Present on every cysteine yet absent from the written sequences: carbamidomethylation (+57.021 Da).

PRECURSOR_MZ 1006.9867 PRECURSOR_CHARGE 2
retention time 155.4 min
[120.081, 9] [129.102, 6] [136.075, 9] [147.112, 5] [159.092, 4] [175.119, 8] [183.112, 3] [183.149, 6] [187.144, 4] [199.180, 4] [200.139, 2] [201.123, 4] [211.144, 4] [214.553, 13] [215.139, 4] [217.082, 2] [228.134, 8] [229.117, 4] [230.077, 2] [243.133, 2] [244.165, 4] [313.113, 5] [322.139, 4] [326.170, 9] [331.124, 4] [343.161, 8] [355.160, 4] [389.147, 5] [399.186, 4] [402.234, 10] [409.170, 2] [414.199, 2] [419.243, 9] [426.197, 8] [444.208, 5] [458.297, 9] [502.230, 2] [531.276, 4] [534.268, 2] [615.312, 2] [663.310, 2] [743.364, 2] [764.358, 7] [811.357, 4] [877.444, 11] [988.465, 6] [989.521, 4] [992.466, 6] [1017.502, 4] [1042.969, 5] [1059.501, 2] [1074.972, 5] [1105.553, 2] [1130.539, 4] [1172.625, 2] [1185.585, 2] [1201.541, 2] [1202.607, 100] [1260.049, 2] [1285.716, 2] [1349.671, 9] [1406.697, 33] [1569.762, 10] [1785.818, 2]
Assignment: LNDTYGFPLDLTEDMLR
P(correct): 99%
Close rivals: nothing close
PTMs: none
Formula: C89H137N21O30S
Calculated mass: 2011.9561 Da
Cleavages seen: 14 of 16
Measured neutral mass: 2011.959 Da
Order not fixed by the main ion series: L1-N2, M15-L16
Fragment annotation: Imm-F = 120.081, Imm-Y = 136.075, y1 = 175.119, internal PL-CO = 183.149, internal LT-CO = 187.144, a2 = 200.139, internal LD-CO = 201.123, internal PL = 211.144, internal LT = 215.139, internal DT = 217.082, b2 = 228.134, internal LD = 229.117, internal ND = 230.077, internal NDT-H2O = 313.113, internal TYG = 322.139, internal PLD = 326.170, internal NDT = 331.124, b3 = 343.161, y3 = 419.243, b4-H2O = 426.197, b4 = 444.208, y4 = 534.268, y5 = 663.310, y6 = 764.358, b7 = 811.357, y7 = 877.444, y8 = 992.466, y9 = 1105.553, y10-NH3 = 1185.585, y10 = 1202.607, y11 = 1349.671, y12 = 1406.697, y13 = 1569.762, y15 = 1785.818

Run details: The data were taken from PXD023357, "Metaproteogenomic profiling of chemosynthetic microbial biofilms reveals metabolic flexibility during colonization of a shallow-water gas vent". Sample details: organism: microbial mat metagenome (Epsilon- and Gammaproteobacteria); material: filamentous microbial biofilm; setting: shallow-water marine gas vent, about 3 m depth; extract: total protein, Laemmli buffer and urea, in-gel trypsin digest; method: label-free nanoLC-MS/MS, C18, Q Exactive HF, data-dependent acquisition. Peptides were produced with trypsin as the protease.